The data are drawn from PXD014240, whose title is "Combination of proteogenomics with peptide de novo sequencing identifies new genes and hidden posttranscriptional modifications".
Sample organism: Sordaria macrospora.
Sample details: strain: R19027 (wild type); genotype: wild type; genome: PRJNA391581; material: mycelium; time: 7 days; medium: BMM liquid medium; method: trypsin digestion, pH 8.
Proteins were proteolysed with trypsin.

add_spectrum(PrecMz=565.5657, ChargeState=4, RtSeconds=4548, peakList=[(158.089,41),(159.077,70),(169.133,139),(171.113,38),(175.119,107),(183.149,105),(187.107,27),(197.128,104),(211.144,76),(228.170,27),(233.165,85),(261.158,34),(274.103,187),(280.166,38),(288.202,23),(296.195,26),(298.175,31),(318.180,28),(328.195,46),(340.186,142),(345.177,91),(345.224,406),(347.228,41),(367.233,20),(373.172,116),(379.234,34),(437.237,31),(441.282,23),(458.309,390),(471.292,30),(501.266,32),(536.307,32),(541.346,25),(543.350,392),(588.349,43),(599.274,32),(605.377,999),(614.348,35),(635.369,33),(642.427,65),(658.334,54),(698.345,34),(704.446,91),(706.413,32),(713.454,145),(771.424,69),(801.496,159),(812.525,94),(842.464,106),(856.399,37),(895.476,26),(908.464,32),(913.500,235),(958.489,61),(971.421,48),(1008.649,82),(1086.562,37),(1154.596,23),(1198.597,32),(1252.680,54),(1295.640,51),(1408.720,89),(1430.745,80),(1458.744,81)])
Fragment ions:
mz,ion
159.077,b2
169.133,int(PV-CO)
171.113,int(LG)
175.119,y1
197.128,int(PV)
228.170,int(VK)
233.165,int(LF-CO)
261.158,int(LF)
274.103,b3
288.202,y2
318.180,int(FLG)
328.195,y3-NH3
345.177,a4
345.224,y3
373.172,b4
441.282,y4-NH3
458.309,y4
501.266,b5
588.349,y5-NH3
605.377,y5
704.446,y6
801.496,y7
856.399,b8
971.421,b9
1198.597,b11
1430.745,a13
1458.744,b13
Sequences that fit: {"TGDVKPEEDKVLFPVFLGLR": "secure"}
Modifications: none | Monoisotopic mass: 2258.2311 Da | Explained intensity: 59% | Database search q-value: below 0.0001 | Taxon: Sordaria macrospora | Neutral mass: 2258.234 Da | Order not fixed by the main ion series: T1-G2, P6-E8, K10-V11, L12-F13
Further peaks fit a co-eluting peptide: ADIKTELAAPIEPVVAVPVTVK (4+, m/z 565.83): y3 347.228, y5 543.350, y7 713.454, b7 771.424, y8 812.525, b8 842.464, b9 913.500, y10 1008.649, b12 1252.680